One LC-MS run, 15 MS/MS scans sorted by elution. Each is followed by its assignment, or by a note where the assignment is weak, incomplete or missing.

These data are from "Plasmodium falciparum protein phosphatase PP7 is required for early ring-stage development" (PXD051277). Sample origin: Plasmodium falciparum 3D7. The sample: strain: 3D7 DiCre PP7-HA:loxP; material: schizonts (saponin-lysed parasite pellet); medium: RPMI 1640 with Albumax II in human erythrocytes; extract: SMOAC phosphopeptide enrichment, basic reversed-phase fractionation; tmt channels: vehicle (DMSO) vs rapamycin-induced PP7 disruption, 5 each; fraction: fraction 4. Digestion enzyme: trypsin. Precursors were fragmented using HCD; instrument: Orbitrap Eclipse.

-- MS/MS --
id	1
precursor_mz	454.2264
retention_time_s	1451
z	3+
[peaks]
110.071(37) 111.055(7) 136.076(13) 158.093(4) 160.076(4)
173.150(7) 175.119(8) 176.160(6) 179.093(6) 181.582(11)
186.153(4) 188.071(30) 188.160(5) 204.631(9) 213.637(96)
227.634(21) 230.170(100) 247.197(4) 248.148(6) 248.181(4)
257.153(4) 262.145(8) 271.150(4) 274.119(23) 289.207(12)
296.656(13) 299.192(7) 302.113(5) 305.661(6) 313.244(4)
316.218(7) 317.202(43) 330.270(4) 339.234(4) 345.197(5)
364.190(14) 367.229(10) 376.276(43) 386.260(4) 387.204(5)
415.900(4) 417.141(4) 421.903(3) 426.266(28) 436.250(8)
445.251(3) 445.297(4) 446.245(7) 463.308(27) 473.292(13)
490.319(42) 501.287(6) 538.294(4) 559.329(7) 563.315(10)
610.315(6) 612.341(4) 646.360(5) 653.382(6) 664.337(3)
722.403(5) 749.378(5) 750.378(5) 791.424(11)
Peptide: (+229.16)-SHSS(+79.97)YNK(+229.16), tentative, 50%; alternatively (+229.16)-SHS(+79.97)SYNK(+229.16), tentative, 40%
These differ only in where the modification sits.
What each peak is for the leading candidate: 110.071 (imm. H), 136.076 (imm. Y), 227.634 (b2++), 230.170 (cleaved tag), 262.145 (b3-H2O++), 271.150 (b3++), 289.207 (a1+), 305.661 (b4-H3PO4++), 317.202 (b1+), 376.276 (y1+), 426.266 (a2+), 436.250 (b2-H2O+), 473.292 (y2-NH3+), 490.319 (y2+), 610.315 (b4-H3PO4+), 653.382 (y3+), 722.403 (y4-H3PO4+)

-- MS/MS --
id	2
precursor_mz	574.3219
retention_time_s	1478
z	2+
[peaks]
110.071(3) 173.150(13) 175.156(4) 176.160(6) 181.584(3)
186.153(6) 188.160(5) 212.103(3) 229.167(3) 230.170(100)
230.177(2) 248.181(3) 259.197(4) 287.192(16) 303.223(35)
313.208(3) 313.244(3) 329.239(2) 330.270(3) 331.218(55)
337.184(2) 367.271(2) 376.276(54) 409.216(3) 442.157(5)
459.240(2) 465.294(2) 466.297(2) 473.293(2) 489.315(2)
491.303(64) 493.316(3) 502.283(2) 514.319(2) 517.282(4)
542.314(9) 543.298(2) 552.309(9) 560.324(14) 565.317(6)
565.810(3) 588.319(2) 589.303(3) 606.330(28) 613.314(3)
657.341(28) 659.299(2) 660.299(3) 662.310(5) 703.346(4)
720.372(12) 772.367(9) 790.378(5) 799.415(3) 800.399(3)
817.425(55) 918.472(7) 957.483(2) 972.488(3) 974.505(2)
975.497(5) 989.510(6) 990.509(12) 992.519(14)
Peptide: none found

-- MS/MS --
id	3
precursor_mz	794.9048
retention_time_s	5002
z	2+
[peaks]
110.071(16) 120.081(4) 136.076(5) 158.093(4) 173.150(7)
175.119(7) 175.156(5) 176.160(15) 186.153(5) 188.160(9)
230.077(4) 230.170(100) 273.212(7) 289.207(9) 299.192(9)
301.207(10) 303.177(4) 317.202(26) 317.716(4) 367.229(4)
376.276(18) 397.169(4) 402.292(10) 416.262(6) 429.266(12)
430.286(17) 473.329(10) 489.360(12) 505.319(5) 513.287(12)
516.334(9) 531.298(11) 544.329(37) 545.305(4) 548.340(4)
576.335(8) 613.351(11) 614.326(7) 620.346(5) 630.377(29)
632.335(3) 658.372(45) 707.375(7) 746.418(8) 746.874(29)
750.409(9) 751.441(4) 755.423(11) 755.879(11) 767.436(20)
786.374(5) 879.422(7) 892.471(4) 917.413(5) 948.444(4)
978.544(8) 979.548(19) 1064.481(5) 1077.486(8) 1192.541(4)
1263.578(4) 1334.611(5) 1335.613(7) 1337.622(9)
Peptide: (+229.16)-SVDPY(+79.97)NDLK(+229.16), doubtful, 35%; alternatively (+229.16)-S(+79.97)VDPYNDLK(+229.16), doubtful, 25%; alternatively anything else, tentative, 40%
These differ only in where the modification sits.
What each peak is for the leading candidate: 136.076 (imm. Y), 230.170 (cleaved tag), 289.207 (a1+), 317.202 (b1+), 376.276 (y1+), 489.360 (y2+), 513.287 (b3-H2O+), 531.298 (b3+)

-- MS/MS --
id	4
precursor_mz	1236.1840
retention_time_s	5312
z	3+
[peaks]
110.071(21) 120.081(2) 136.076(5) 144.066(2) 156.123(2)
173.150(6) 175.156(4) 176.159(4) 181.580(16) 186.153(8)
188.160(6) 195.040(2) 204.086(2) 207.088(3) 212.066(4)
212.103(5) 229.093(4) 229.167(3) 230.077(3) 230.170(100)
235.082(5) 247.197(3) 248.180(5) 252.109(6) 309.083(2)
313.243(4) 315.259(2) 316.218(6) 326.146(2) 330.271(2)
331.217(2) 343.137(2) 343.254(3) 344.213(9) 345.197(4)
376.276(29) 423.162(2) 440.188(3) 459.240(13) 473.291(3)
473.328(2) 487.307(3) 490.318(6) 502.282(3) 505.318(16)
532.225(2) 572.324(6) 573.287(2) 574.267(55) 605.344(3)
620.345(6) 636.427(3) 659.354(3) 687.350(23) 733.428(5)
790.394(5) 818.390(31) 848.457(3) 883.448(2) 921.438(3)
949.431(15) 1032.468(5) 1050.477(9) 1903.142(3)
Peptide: (+229.16)-NDDIMMT(+79.97)PNNNHNNNTEDFSDDDLDEK(+229.16) isolated at M+1, fairly confident, 90%
Order not fixed by the main ion series: T7-D22
What each peak is: 110.071 (imm. H), 120.081 (imm. F), 212.103 (int. PN), 229.093 (int. NN), 230.170 (cleaved tag), 252.109 (int. NH), 316.218 (a1+), 326.146 (int. PNN), 343.137 (int. NNN), 344.213 (b1+), 376.276 (y1+), 440.188 (int. PNNN), 459.240 (b2+), 487.307 (y2-H2O+), 505.318 (y2+), 574.267 (b3+), 620.345 (y3+), 659.354 (a4+), 687.350 (b4+), 733.428 (y4+), 790.394 (a5+), 818.390 (b5+), 848.457 (y5+), 921.438 (a6+), 949.431 (b6+), 1032.468 (b7-H3PO4+)

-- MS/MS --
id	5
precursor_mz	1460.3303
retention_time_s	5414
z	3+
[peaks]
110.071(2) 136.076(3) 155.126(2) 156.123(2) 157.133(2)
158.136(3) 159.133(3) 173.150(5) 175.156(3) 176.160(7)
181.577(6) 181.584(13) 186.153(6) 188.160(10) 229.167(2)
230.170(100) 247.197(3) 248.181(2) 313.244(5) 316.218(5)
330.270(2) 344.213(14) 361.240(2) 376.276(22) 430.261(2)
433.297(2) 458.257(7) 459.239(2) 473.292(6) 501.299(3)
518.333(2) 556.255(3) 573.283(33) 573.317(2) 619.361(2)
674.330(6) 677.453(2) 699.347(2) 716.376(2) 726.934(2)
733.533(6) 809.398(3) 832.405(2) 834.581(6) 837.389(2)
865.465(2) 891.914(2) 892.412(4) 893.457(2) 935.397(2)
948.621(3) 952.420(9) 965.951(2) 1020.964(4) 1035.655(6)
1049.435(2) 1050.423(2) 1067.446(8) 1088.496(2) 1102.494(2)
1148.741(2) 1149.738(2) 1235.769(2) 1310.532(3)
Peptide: (+229.16)-NDNLNNDNS(+79.97)LFNSQM(+15.99)DNNENETNVET(+79.97)LFK(+229.16)K(+229.16), doubtful, 25%; alternatively (+229.16)-NDNLNNDNS(+79.97)LFNSQM(+15.99)DNNENET(+79.97)NVETLFK(+229.16)K(+229.16), doubtful, 15%; alternatively (+229.16)-NDNLNNDNS(+79.97)LFNS(+79.97)QM(+15.99)DNNENETNVETLFK(+229.16)K(+229.16), doubtful, 10%; alternatively (+229.16)-NDNLNNDNSLFNS(+79.97)QM(+15.99)DNNENETNVET(+79.97)LFK(+229.16)K(+229.16), doubtful, 5%; alternatively anything else, tentative, 45%
These differ only in where the modification sits.
What each peak is for the leading candidate: 230.170 (cleaved tag), 316.218 (a1+), 344.213 (b1+), 376.276 (y1+), 459.239 (b2+), 556.255 (b3-NH3+), 573.283 (b3+), 733.533 (y2+), 865.465 (y10-NH3++), 1310.532 (b9+)

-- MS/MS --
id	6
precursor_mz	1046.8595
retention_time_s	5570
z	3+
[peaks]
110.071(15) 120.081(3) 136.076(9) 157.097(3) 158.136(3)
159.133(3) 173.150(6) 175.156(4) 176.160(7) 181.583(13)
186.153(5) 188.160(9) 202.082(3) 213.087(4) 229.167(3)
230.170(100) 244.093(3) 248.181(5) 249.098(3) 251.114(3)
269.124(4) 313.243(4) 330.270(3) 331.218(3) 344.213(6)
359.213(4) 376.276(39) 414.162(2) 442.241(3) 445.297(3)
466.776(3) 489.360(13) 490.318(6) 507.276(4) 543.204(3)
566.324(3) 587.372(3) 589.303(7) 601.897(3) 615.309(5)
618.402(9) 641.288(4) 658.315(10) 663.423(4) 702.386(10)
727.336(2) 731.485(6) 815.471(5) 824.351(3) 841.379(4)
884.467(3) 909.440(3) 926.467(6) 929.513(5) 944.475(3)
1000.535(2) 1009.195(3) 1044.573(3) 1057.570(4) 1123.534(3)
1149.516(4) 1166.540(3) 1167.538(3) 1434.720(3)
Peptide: no peptide assigned

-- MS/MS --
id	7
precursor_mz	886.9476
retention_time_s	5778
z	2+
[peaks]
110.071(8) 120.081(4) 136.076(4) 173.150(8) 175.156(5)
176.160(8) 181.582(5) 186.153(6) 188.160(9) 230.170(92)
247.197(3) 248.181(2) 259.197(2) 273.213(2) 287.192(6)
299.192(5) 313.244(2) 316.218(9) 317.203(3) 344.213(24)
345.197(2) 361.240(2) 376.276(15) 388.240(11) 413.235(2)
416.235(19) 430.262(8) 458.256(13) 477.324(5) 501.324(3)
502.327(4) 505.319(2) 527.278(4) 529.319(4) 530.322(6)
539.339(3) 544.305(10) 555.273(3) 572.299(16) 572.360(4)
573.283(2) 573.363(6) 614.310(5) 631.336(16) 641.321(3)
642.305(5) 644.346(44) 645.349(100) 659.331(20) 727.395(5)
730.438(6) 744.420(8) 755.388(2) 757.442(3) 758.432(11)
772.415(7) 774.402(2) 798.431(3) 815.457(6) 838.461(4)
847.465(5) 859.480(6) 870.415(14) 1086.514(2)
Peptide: none found

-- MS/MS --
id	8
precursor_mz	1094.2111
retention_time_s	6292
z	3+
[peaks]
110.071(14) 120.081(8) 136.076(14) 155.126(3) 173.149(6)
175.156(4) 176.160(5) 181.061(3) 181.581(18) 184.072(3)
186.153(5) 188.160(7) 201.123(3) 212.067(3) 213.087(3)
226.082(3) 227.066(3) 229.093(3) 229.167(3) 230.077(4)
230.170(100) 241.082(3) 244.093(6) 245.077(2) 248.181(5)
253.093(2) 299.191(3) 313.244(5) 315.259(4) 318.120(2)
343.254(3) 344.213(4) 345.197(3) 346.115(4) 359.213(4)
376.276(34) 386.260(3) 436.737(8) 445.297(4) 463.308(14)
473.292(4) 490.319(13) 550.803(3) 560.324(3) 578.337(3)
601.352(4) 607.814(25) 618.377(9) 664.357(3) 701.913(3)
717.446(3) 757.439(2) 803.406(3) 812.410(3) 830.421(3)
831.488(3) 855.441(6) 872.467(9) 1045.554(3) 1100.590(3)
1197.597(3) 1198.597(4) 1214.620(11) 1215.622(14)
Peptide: no reliable match

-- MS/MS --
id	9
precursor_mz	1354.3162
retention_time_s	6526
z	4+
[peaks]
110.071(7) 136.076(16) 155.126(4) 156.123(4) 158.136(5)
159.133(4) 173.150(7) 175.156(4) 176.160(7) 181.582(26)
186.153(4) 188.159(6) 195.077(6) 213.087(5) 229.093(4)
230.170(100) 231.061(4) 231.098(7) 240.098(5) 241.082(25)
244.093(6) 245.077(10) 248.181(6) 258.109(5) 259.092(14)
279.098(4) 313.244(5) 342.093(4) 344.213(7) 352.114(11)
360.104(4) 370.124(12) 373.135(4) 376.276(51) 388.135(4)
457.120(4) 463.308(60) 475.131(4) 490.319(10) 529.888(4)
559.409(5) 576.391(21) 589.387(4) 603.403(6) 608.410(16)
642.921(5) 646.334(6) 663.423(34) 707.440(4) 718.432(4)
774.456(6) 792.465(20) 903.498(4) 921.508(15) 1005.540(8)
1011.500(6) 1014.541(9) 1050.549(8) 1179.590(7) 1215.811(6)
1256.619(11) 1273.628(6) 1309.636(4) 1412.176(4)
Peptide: unknown

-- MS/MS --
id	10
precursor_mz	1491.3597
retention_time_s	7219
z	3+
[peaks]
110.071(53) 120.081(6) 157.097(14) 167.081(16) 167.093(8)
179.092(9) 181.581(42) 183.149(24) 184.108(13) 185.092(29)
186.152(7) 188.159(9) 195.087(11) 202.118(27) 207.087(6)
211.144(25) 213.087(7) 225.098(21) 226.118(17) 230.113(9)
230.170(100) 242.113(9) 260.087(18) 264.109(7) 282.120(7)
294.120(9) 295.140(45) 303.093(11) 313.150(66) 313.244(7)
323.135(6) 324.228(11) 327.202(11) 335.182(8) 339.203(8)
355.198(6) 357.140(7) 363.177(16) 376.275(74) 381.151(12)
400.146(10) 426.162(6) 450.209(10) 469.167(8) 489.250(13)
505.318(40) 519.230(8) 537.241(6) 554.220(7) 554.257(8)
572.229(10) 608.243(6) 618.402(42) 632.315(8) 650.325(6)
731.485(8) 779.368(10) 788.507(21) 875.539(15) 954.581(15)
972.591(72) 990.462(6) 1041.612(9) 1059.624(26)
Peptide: no peptide assigned

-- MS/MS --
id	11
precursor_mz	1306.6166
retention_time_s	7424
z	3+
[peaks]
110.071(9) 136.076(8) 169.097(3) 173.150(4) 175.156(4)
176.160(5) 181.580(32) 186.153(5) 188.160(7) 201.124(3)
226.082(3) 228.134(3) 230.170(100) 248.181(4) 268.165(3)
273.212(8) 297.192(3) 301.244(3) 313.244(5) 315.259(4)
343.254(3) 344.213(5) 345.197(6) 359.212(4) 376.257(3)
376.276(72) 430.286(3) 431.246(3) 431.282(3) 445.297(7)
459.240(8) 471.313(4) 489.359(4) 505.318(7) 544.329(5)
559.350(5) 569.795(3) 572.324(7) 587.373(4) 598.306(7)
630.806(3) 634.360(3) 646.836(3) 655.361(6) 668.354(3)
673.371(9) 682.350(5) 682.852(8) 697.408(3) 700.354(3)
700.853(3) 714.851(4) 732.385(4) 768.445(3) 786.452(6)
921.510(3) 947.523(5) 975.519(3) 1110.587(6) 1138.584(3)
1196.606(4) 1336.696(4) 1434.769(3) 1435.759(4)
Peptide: unknown

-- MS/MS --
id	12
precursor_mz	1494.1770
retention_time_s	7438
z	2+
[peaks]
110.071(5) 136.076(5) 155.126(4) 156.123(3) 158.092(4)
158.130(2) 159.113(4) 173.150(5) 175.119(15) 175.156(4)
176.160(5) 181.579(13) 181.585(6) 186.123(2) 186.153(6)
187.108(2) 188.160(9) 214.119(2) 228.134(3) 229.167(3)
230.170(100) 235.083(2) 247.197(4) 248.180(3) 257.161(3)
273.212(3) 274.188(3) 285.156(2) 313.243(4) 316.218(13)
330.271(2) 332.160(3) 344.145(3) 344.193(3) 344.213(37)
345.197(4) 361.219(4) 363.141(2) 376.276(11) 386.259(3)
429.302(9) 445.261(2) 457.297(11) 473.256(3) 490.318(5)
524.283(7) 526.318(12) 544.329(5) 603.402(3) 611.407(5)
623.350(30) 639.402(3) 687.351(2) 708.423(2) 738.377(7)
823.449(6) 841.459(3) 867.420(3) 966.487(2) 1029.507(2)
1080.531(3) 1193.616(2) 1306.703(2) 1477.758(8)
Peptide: none found

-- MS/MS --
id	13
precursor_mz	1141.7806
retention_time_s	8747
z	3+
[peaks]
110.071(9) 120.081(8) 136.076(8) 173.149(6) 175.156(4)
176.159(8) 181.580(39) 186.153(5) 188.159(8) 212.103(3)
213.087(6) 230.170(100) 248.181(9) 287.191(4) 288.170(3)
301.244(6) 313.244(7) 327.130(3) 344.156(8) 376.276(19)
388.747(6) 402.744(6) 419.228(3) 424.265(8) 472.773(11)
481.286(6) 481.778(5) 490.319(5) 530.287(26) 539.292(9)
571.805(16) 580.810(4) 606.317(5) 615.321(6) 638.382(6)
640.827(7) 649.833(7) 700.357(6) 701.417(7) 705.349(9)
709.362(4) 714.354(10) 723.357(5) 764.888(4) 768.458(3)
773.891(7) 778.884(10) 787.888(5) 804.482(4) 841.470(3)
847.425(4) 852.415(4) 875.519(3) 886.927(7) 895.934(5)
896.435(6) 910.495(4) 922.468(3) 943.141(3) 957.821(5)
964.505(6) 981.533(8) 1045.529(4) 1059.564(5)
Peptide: unassigned

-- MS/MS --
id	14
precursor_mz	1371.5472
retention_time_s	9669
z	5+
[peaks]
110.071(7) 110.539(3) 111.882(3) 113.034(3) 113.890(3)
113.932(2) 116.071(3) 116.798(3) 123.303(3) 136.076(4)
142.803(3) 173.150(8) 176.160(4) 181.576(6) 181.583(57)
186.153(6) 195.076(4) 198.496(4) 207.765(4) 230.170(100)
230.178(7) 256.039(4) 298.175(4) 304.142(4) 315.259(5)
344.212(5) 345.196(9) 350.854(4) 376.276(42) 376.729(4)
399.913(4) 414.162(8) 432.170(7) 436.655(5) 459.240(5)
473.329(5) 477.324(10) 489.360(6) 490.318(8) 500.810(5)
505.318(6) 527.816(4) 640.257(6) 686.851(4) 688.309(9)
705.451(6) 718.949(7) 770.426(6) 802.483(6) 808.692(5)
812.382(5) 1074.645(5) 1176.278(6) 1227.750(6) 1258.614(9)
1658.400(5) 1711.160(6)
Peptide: not identified

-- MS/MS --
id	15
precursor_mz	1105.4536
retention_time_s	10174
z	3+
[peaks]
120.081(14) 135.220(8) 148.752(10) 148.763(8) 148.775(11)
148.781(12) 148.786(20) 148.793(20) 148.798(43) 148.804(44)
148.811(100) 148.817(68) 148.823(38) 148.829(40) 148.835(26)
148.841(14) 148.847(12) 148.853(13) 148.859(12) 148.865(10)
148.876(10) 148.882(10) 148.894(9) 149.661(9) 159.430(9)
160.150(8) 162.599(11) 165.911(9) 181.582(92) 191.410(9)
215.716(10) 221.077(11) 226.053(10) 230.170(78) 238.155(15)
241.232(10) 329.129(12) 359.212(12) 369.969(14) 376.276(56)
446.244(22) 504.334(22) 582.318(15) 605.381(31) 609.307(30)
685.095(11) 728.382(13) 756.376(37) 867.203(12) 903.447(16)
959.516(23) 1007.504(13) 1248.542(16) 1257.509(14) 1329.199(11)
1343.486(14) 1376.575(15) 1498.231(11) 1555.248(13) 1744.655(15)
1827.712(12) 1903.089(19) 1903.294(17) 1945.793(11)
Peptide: not identified